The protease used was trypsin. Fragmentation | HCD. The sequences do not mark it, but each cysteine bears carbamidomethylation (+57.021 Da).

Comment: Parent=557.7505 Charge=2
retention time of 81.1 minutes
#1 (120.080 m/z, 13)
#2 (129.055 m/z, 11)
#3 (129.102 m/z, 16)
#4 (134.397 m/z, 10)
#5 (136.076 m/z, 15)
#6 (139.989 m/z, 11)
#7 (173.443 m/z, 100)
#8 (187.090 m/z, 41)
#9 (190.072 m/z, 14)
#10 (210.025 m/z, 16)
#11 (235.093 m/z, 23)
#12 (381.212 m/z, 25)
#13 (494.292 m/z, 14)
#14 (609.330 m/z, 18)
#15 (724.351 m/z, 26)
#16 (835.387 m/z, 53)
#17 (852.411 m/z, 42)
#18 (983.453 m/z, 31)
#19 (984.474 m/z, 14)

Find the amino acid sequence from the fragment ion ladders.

The precursor sits at m/z 557.7505 with charge 2+, so the neutral mass is 1113.486 Da.

y ions, from the C-terminus, starting at water plus a proton (19.018):
y? 381.212: +362.194 = a gap (residues unknown)
y? 494.292: +113.080 = L/I
y? 609.330: +115.038 = D
y? 724.351: +115.021 = D
y? 852.411: +128.060 = Q
y? 983.453: +131.042 = M
Mass difference, last y ion to MH+: 131.04 = M

These singly charged ions give only part of the sequence: MMQDDL[gap 362.194]. Read L as L or I.

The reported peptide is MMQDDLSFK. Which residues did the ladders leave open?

Gap 362.194 -> SFK (362.195)
The peptide's calculated mass is 1113.483 Da.

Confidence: 99%
Peaks accounted for: y3 +SFK = 381.212; y4 +L = 494.292; y5 +D = 609.330; y6 +D = 724.351; y7 +Q = 852.411; y8 +M = 983.453; y1-18 = 129.102; y7-17 = 835.387; a2 = 235.093; Imm-F = 120.080